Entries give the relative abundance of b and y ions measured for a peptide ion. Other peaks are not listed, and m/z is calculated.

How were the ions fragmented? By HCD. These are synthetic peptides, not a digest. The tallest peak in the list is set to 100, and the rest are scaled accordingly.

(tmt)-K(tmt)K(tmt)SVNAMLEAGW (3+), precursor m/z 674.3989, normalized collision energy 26
205.097 77 y1
262.119 100 y2
333.156 24 y3
462.198 7 y4
472.847 1 b2++
565.897 6 b4++
575.282 3 y5
622.918 6 b5++
658.437 16 b6++
723.957 39 b7++
780.499 37 b8++
845.020 81 b9++
880.539 63 b10++
909.050 63 b11++

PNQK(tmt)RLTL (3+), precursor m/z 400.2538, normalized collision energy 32
132.102 4 y1
212.103 5 b2
233.150 3 y2
349.213 1 b4++
427.264 5 b5++
430.300 6 y5++
483.806 2 b6++
494.329 23 y6++
502.335 3 y4
534.330 8 b7++
551.351 100 y7++

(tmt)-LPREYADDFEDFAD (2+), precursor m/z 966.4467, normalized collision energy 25
205.082 4 y2
343.254 15 b1
352.150 3 y3
467.177 2 y4
537.793 23 b7++
595.306 36 b8++
596.408 1 b3
668.840 4 b9++
725.451 2 b4
733.362 15 b10++
743.288 4 y6
790.875 100 b11++
858.315 2 y7
864.409 56 b12++
888.514 1 b5
899.928 62 b13++
1074.578 5 b7
1189.605 5 b8
1465.716 2 b10
1580.743 2 b11
1589.639 5 y13

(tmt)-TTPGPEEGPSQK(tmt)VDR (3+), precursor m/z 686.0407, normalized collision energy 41
175.119 82 y1
290.146 6 y2
331.218 46 b1
389.214 5 y3
432.266 65 b2
481.285 2 y6++
529.811 14 y7++
558.322 66 y8++
586.340 59 b4
622.843 26 y9++
683.393 2 b5
735.891 33 y11++
764.402 30 y12++
812.435 27 b6
812.928 100 y13++
834.454 3 b12++
863.452 17 y14++
941.478 55 b7
998.499 11 b8
1058.616 14 y7
1115.637 25 y8
1244.680 13 y9
1373.722 3 y10
1527.797 7 y12
1624.849 6 y13